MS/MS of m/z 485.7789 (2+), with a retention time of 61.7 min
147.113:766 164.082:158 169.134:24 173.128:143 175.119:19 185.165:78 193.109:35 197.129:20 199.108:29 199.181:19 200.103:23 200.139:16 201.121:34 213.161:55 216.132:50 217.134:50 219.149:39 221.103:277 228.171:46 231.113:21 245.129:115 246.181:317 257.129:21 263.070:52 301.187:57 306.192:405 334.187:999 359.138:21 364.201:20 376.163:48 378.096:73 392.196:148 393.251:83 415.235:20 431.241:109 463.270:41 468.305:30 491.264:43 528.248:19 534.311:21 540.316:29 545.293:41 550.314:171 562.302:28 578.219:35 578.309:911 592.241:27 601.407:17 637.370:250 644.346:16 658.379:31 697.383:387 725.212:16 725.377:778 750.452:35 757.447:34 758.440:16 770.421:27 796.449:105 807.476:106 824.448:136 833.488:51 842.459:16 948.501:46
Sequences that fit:
1) [+26.0157]-HGIPFFVK [85%]
Modified residues: an acetaldehyde adduct on the N-terminus; Calculated monoisotopic mass: 969.5436 Da; Error: -0.4 ppm; Matched intensity: 83%
Peak assignments:
  147.11 y1 +K
  246.18 y2 +V
  393.25 y3 +F
  540.32 y4 +F
  637.37 y5 +P
  750.45 y6 +I
  807.48 y7 +G
  164.08 b1 +[+26.0157]-H
  221.10 b2 +G
  334.19 b3 +I
  431.24 b4 +P
  578.31 b5 +F
  725.38 b6 +F
  824.45 b7 +V
  228.17 y2-H2O
  193.11 a2
  306.19 a3
  550.31 a5
  697.38 a6
  796.45 a7
  217.13 int. PF-CO
  245.13 int. PF
  392.20 int. PFF
  415.24 int. GIPF
  491.26 int. PFFV

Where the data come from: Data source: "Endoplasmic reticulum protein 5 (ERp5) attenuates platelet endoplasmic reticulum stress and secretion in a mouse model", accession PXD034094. Organism(s): Mus musculus. Experimental condition: genotype: wild type; material: platelet releasate; treatment: thrombin 0.5 U/ml; time: 5 min; sex: male. Enzymatic digestion was performed using trypsin. Fragment spectra were generated by HCD and measured on Q Exactive HF.